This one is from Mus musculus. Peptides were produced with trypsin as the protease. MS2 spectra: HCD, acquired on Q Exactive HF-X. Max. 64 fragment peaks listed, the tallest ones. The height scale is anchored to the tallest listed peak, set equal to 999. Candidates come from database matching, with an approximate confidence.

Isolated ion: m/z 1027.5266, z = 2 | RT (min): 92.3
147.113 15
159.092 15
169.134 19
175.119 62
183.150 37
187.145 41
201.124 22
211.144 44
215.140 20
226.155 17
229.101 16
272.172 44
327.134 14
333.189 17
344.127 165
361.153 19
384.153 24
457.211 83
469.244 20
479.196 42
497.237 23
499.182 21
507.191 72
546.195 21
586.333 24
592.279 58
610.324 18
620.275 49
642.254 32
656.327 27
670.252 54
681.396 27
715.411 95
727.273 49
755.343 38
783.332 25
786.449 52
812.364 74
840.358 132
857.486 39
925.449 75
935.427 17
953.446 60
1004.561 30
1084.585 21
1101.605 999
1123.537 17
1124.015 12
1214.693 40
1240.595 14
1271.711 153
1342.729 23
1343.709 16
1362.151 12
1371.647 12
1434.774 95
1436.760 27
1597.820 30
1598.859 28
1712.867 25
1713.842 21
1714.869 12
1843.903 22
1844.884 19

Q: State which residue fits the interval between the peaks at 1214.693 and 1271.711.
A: The residue matching the gap of 57.018 is glycine (G), residue mass 57.021.

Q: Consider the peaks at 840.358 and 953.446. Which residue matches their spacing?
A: A gap of 113.088 fits leucine or isoleucine (L/I), residue mass 113.084.

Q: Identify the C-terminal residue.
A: Arginine, R.

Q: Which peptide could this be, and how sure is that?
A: {"LPMDYYGIPFAAPTALASR": "firm, 99%"}

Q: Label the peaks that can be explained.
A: 175.119 = y(1) | 183.150 = a(2) | 211.144 = b(2) | 229.101 = internal PM | 327.134 = internal YY | 333.189 = y(3) | 344.127 = internal PMD | 384.153 = internal YYG | 457.211 = b(4) | 497.237 = internal YYGI | 499.182 = internal DYYG | 507.191 = internal PMDY | 592.279 = a(5) | 620.275 = b(5) | 670.252 = internal PMDYY | 715.411 = y(7) | 727.273 = internal PMDYYG | 755.343 = a(6) | 783.332 = b(6) | 786.449 = y(8) | 812.364 = a(7) | 840.358 = b(7) | 857.486 = y(9) | 925.449 = a(8) | 935.427 = b(8)-18 | 953.446 = b(8) | 1004.561 = y(10) | 1084.585 = y(11)-17 | 1101.605 = y(11) | 1214.693 = y(12) | 1271.711 = y(13) | 1434.774 = y(14) | 1712.867 = y(16) | 1843.903 = y(17)

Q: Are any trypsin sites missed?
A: The peptide contains none.

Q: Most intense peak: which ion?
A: That's y(11) at m/z 1101.605, in other words the last 11 residues (PFAAPTALASR), charge 1+.

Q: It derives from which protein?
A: Ubiquitin-associated protein 2 (Ubap2, Q91VX2), residues 849 to 867.

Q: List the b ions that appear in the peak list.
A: b2, b4, b5, b6, b7 and b8.